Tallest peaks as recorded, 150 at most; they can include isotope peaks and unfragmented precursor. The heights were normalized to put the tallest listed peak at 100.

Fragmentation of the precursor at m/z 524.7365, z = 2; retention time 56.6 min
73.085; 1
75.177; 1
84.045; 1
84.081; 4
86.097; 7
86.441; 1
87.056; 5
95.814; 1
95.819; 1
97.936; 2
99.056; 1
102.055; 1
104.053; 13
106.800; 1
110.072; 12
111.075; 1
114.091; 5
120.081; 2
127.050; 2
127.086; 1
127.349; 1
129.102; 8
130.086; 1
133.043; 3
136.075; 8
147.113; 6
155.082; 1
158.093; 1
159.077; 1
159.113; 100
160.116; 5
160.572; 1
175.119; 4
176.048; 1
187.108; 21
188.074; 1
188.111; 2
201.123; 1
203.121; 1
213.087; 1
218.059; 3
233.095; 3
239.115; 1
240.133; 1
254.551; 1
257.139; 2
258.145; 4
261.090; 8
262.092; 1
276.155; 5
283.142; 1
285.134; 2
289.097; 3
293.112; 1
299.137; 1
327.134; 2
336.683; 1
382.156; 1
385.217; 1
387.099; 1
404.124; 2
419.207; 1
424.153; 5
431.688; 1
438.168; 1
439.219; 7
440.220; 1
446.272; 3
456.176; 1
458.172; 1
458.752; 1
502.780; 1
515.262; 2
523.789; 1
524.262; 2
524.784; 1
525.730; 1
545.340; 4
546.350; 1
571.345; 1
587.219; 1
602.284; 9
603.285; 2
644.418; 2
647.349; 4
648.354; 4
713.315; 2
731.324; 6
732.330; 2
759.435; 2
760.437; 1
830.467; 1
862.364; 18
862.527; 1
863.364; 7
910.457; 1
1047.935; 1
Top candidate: SVMEYYEK (99%)
Modified residues: none | Precursor mass error: +0.1 ppm | Bond coverage: 6 of 7 | From protein: UspA domain-containing protein (NEMVEDRAFT_v1g240837, A7RUT2) | Residues: 79-86 | Taxon: Nematostella vectensis | Residues whose order the peaks leave open: S1-V2
Peak annotations:
159.113: a2
187.108: b2
862.364: y6
104.053: immonium M
602.284: y4
129.102: y1-H2O
261.090: int(ME)
136.075: immonium Y
863.364: y6 isotope
439.219: y3
731.324: y5
147.113: y1
276.155: y2
424.153: int(MEY)
160.116: a2 isotope
84.081: immonium K-NH3
258.145: y2-H2O
233.095: int(ME-CO)
732.330: y5 isotope
603.285: y4 isotope
327.134: int(YY)
713.315: y5-H2O
188.111: b2 isotope
130.086: y1-NH3
293.112: int(EY)
456.176: int(EYY)
299.137: int(YY-CO)
587.219: int(MEYY)
431.688: y6^2+
440.220: y3 isotope
84.045: immonium E-H2O
102.055: immonium E
438.168: int(EYY-H2O)
262.092: int(ME) isotope

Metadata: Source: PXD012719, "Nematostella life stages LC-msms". Sample organism: Nematostella vectensis. Protein cleavage by trypsin. Acquired on Q Exactive with HCD.